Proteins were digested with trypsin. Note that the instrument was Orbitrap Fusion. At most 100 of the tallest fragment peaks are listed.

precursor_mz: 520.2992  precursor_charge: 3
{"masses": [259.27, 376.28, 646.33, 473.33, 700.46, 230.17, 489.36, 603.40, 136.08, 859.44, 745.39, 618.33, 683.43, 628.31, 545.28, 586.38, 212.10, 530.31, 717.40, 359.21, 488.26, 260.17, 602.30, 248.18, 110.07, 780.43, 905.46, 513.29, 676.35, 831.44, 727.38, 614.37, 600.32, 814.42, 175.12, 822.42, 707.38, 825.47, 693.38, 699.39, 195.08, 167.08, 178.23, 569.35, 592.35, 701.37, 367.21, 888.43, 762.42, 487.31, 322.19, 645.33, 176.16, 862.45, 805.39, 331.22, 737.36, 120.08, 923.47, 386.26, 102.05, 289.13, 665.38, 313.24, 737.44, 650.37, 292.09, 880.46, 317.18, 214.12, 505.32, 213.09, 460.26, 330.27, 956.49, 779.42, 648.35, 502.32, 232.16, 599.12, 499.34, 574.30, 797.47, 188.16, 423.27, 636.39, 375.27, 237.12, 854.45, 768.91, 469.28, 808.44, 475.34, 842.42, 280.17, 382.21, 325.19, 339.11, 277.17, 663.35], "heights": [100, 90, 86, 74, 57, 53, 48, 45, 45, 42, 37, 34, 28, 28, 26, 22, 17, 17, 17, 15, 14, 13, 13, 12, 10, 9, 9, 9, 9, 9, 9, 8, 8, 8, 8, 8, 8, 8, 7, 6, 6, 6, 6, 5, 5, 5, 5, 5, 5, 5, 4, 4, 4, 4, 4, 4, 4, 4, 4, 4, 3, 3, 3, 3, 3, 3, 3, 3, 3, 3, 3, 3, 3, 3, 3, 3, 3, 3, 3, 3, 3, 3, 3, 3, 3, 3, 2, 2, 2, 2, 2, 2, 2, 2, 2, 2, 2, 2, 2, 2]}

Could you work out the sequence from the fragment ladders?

A neutral mass of 1557.876 Da follows from the precursor at m/z 520.2992 with charge 3+.

From a start of water plus a proton (19.018), the y ions read from the C-terminal end:
y1 376.28: +357.26 = K(+229.16)
y2 489.36: +113.08 = L/I
y3 603.40: +114.04 = N
y4 700.46: +97.06 = P
Last y -> MH+ (whole peptide): 858.42 = residues not identified by this step

b ladder from the N-terminus, baseline proton = 1.007:
b1 359.21: +358.20 = E with the terminal +229.16
b2 488.26: +129.05 = E
b3 545.28: +57.02 = G
b4 646.33: +101.05 = T
b5 745.39: +99.06 = V
b6 859.44: +114.05 = N
b7 956.49: +97.05 = P
Gap between the last b ion and the whole peptide (MH+, less water): 584.38 = residues not identified by this step

Matched to (tmt)-EEGTVNPNLK(tmt), 1557.877 Da calc. Note that the steps do not separate L from I.

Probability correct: 0.99
Ion assignments: y1 376.28; b4 646.33; y4 700.46; whole tag 230.17; y2 489.36; y3 603.40; b6 859.44; b5 745.39; a4 618.33; y4-NH3 683.43; b4-H2O 628.31; b3 545.28; y3-NH3 586.38; NP internal 212.10; a5 717.40; b1 359.21; b2 488.26; a6 831.44; b5-H2O 727.38; a1 331.22; imm. E 102.05; VN internal 214.12; a2 460.26; b7 956.49; y5-NH3 797.47; b6-NH3 842.42; PNL internal 325.19